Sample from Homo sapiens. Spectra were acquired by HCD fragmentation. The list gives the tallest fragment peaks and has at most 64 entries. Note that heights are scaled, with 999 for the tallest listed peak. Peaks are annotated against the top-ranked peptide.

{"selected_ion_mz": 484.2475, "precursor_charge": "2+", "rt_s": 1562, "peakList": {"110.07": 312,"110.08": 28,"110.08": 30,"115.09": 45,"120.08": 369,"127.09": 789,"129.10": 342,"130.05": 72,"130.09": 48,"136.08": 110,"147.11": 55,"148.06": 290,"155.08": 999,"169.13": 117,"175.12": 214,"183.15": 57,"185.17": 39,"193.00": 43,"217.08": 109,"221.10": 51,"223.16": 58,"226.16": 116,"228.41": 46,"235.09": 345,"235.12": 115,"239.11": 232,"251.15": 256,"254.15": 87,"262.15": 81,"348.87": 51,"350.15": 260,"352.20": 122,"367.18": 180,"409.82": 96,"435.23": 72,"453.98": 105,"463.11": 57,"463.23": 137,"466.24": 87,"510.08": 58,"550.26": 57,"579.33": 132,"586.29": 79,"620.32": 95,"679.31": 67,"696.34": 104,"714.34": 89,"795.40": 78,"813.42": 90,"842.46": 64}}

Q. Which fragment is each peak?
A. b2 155.08, a2 127.09, y2 235.09, immonium H 110.07, y1 148.06, internal HI 251.15, internal TH 239.11, internal QTH 367.18, internal THI 352.20, a3 226.16, y2-H2O 217.08, b6 620.32, y7 813.42, y6 714.34, b3 254.15, internal VQTH 466.24, y5 586.29, y7-H2O 795.40, y1-H2O 130.05, internal HI-CO 223.16, internal TH-H2O 221.10

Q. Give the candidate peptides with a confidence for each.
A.
1. GPVQTHISE (prob. 99%)